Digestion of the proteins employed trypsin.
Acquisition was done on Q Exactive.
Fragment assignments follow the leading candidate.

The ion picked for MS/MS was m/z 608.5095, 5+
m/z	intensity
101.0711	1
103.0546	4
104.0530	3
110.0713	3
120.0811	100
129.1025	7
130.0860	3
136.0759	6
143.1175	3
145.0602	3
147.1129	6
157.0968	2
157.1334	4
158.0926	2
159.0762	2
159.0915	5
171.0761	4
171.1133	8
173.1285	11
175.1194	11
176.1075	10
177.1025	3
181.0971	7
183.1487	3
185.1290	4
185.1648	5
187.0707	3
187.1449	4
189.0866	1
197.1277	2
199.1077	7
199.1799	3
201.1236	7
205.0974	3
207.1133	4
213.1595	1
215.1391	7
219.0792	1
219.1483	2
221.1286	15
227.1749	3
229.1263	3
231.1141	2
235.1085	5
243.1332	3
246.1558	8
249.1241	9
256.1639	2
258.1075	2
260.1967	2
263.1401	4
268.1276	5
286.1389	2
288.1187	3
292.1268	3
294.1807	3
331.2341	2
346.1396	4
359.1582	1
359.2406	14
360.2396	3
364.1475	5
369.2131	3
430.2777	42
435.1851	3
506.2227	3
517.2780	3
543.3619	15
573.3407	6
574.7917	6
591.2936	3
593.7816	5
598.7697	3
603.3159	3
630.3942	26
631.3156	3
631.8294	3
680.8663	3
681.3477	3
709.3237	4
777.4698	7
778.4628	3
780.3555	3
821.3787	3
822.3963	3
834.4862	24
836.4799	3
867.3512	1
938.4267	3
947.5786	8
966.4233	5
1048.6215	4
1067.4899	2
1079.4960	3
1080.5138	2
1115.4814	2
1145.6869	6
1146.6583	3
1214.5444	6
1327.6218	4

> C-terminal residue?
Arginine (R).

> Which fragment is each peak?
m/z 101.0711: Imm-Q
m/z 110.0713: Imm-H
m/z 120.0811: Imm-F
m/z 129.1025: int GV-CO
m/z 143.1175: int LG-CO
m/z 145.0602: int SG
m/z 157.0968: int GV
m/z 157.1334: int IA-CO
m/z 158.0926: y1-NH3
m/z 159.0762: int DA-CO
m/z 171.0761: int TS-H2O
m/z 171.1133: int LG
m/z 173.1285: int SI-CO
m/z 175.1194: y1
m/z 177.1025: int GF-CO
m/z 181.0971: int PT-H2O
m/z 185.1290: int IA
m/z 185.1648: int VI-CO
m/z 187.0707: int DA
m/z 187.1449: int IT-CO
m/z 189.0866: int TS
m/z 197.1277: int IT-H2O
m/z 199.1077: int PT
m/z 201.1236: int SI
m/z 205.0974: int GF
m/z 207.1133: int SF-CO
m/z 213.1595: int VI
m/z 215.1391: int IT
m/z 221.1286: a2
m/z 229.1263: y2-NH3
m/z 231.1141: b2-H2O
m/z 235.1085: int SF
m/z 246.1558: y2
m/z 249.1241: b2
m/z 256.1639: int ALA
m/z 258.1075: int DAA
m/z 268.1276: int EGV-H2O
m/z 286.1389: int EGV
m/z 288.1187: int TDA
m/z 346.1396: b3-H2O
m/z 359.1582: int TDAA
m/z 359.2406: y3
m/z 364.1475: b3
m/z 369.2131: int PTLG
m/z 430.2777: y4
m/z 435.1851: b4
m/z 506.2227: b5
m/z 543.3619: y5
m/z 573.3407: y11^2
m/z 598.7697: b12-H2O^2
m/z 603.3159: int PTLGFS
m/z 630.3942: y6
m/z 777.4698: y7
m/z 821.3787: b17-H2O^2
m/z 834.4862: y8
m/z 938.4267: b19-H2O^2
m/z 947.5786: y9
m/z 1048.6215: y10
m/z 1115.4814: b11
m/z 1145.6869: y11
m/z 1214.5444: b12
m/z 1327.6218: b13

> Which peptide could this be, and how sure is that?
FTDAAGQTHEGVITSGSFSPTLGFSIALAR - 0.99

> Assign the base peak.
The ion Imm-F accounts for m/z 120.0811: the immonium ion of phenylalanine.

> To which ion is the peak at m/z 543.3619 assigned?
It is y5 at m/z 543.3619: the last 5 residues (IALAR), charge 1+.

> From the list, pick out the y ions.
y1, y2, y3, y4, y5, y6, y7, y8, y9, y10 and y11.